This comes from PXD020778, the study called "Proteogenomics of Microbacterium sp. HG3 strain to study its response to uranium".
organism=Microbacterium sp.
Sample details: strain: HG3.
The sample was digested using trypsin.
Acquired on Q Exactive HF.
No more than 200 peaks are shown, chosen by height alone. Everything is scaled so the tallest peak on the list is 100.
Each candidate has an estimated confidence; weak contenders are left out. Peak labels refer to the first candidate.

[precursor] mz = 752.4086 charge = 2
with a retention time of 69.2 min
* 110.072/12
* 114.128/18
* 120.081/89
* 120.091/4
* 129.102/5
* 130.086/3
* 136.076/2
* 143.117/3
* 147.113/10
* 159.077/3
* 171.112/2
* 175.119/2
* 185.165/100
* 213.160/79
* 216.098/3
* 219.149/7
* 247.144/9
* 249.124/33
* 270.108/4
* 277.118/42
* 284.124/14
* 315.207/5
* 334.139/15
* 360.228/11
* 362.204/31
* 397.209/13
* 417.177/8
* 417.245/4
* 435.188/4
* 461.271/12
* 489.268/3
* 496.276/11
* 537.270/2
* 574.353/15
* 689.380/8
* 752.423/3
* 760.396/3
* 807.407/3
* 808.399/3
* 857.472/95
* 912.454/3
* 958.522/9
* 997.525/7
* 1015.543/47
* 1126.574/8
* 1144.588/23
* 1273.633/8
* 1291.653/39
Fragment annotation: 147.11 y(1) +K, 362.20 y(3) +SQ, 461.27 y(4) +V, 574.35 y(5) +L, 689.38 y(6) +D, 857.47 y(8) +PA, 958.52 y(9) +T, 1015.54 y(10) +G, 1144.59 y(11) +E, 1291.65 y(12) +F, 213.16 b(2) +IV, 360.23 b(3) +F, 489.27 b(4) +E, 129.10 y(1)-18, 130.09 y(1)-17, 997.53 y(10)-18, 1126.57 y(11)-18, 1273.63 y(12)-18, 912.45 b(9)-18, 185.17 a(2), 159.08 GT internal, 216.10 SQ internal, 219.15 VF-28 internal, 247.14 VF internal, 249.12 FE-28 internal, 277.12 FE internal, 284.12 PAD internal, 334.14 FEG internal, 397.21 PADL internal, 435.19 FEGT internal, 496.28 PADLV internal, 120.08 immonium F
ID: IVFEGTPADLVSQK - 99%
Formula: C68H110N16O22 | Calculated mass: 1502.7981 Da | Precursor error: +3.0 ppm | Intensity explained: 91% | Cleavages seen: 10 of 13 | Measured neutral mass: 1502.803 Da | Stretches of unproven order: I1-V2, P7-A8, S12-Q13